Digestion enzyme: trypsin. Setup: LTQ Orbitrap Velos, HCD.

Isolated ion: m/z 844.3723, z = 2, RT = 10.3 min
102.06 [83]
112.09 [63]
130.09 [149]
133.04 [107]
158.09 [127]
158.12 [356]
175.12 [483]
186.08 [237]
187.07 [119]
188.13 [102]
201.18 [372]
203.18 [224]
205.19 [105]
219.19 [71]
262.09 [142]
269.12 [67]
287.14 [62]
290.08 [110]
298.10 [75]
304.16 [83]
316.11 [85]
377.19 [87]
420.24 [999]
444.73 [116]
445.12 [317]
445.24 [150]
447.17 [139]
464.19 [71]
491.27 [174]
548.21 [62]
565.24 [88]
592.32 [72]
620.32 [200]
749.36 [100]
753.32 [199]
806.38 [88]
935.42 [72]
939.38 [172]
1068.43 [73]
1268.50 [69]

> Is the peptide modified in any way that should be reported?
Yes (an iTRAQ 8-plex tag on the N-terminus and carbamidomethylation on C10).

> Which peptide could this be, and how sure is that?
[+304.2054]-DAEEGESTTC[+57.0215]ER - very high

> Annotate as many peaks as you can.
immonium E 102.06
immonium R-NH3 112.09
immonium C(cam) 133.04
y1-NH3 158.09
y1 175.12
EG internal 187.07
TC[+57.0215] internal 262.09
y2-NH3 287.14
C[+57.0215]E internal 290.08
EEG-H2O internal 298.10
y2 304.16
EEG internal 316.11
b1 420.24
y3-NH3 447.17
y3 464.19
b2 491.27
y4-NH3 548.21
y4 565.24
a3 592.32
b3 620.32
b4 749.36
y6 753.32
b5 806.38
b6 935.42
y8 939.38
y9 1068.43
y11 1268.50

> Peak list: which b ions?
b1, b2, b3, b4, b5 and b6.

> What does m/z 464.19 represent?
It is y3 at m/z 464.19: the last 3 residues (CER), charge 1+.

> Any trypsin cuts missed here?
No missed sites.

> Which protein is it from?
Nesprin-2 (Syne2, A0A8I5ZNW6, Rattus norvegicus), residues 1395 to 1406 (not unique: other genes encoding it, 1).